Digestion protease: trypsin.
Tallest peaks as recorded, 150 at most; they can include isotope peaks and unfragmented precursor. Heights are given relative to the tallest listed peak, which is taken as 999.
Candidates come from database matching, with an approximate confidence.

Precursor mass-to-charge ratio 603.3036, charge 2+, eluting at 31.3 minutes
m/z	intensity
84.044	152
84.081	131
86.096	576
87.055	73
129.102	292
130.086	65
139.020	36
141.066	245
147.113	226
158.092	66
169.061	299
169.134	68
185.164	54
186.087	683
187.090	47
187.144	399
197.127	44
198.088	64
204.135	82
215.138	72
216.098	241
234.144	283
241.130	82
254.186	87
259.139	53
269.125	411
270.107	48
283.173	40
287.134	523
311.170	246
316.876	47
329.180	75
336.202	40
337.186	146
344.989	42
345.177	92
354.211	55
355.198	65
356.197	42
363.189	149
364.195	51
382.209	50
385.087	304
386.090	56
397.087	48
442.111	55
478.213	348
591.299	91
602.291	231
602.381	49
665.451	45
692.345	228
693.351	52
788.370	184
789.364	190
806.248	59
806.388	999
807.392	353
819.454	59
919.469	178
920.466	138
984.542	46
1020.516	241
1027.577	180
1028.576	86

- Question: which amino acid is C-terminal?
  That is lysine (K).

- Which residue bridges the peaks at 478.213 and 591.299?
  The match is leucine or isoleucine (L/I): gap 113.086, residue mass 113.084.

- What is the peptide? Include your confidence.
  ANTINTIDESK
Conf.: 0.99

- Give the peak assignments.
  Imm-E-H2O 84.044
Imm-K-NH3 84.081
Imm-L/I 86.096
Imm-N 87.055
y1-H2O 129.102
y1-NH3 130.086
y1 147.113
a2 158.092
b2-NH3 169.061
b2 186.087
b2 M+1 187.090
internal-TI-CO 187.144
internal-TI-H2O 197.127
internal-NT-H2O 198.088
internal-TI 215.138
internal-NT 216.098
y2 234.144
a3 259.139
b3-H2O 269.125
b3-NH3 270.107
b3 287.134
internal-NTI-H2O 311.170
internal-NTI 329.180
y3-H2O 345.177
y3 363.189
y3 M+1 364.195
b4-H2O 382.209
y4 478.213
y5 591.299
y6 692.345
y6 M+1 693.351
y7-H2O 788.370
y7-NH3 789.364
y7 806.388
y7 M+1 807.392
y8 919.469
y8 M+1 920.466
y9 1020.516

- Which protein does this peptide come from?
  Flagellar biosynthesis protein FlaG (B0X69_05800, A0A0K9MXI0, Helicobacter pylori), residues 28 to 38; number of other genes with the same peptide: 2.